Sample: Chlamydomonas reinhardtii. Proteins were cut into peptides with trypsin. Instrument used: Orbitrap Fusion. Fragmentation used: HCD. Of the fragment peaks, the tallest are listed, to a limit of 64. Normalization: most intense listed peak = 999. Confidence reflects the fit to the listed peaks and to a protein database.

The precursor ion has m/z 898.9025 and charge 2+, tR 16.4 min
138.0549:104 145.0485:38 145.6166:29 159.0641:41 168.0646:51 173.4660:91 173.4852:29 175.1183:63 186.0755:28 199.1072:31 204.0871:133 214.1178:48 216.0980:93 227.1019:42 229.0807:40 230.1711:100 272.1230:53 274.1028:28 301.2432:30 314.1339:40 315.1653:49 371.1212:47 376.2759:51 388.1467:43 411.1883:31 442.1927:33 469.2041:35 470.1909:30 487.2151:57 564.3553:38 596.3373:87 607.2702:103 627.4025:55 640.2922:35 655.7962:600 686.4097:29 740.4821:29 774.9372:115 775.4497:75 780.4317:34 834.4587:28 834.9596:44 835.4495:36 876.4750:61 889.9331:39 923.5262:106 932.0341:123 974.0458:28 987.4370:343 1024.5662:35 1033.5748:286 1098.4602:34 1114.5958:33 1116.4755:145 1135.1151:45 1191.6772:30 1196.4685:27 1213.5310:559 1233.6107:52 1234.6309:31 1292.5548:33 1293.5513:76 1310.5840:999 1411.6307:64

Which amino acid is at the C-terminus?
Residue: arginine (R).

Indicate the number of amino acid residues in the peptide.
Number of residues: 16.

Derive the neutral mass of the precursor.
1795.790 Da, where the mass equals 2 times (m/z − 1.00728).

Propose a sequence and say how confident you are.
GDVNTPPESPYSC(cam)AFR (prob. 99%)

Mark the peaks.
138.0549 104 n/a
145.0485 38 n/a
145.6166 29 n/a
159.0641 41 n/a
168.0646 51 n/a
173.4660 91 n/a
173.4852 29 n/a
175.1183 63 y1
186.0755 28 n/a
199.1072 31 internal-TP
204.0871 133 n/a
214.1178 48 internal-VN
216.0980 93 internal-NT
227.1019 42 internal-PE
229.0807 40 n/a
230.1711 100 n/a
272.1230 53 b3
274.1028 28 n/a
301.2432 30 n/a
314.1339 40 internal-PES
315.1653 49 internal-VNT
371.1212 47 n/a
376.2759 51 n/a
388.1467 43 n/a
411.1883 31 internal-PPES
442.1927 33 n/a
469.2041 35 b5-H2O
470.1909 30 b5-NH3
487.2151 57 b5
564.3553 38 n/a
596.3373 87 n/a
607.2702 103 y10^2
627.4025 55 n/a
640.2922 35 y5
655.7962 600 y11^2
686.4097 29 n/a
740.4821 29 n/a
774.9372 115 n/a
775.4497 75 n/a
780.4317 34 n/a
834.4587 28 n/a
834.9596 44 n/a
835.4495 36 n/a
876.4750 61 n/a
889.9331 39 n/a
923.5262 106 n/a
932.0341 123 n/a
974.0458 28 n/a
987.4370 343 y8
1024.5662 35 n/a
1033.5748 286 n/a
1098.4602 34 y9-H2O
1114.5958 33 n/a
1116.4755 145 y9
1135.1151 45 n/a
1191.6772 30 n/a
1196.4685 27 n/a
1213.5310 559 y10
1233.6107 52 n/a
1234.6309 31 n/a
1292.5548 33 n/a
1293.5513 76 y11-NH3
1310.5840 999 y11
1411.6307 64 y12

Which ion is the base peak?
It is y11 at m/z 1310.5840: the last 11 residues (PPESPYSCAFR), charge 1+.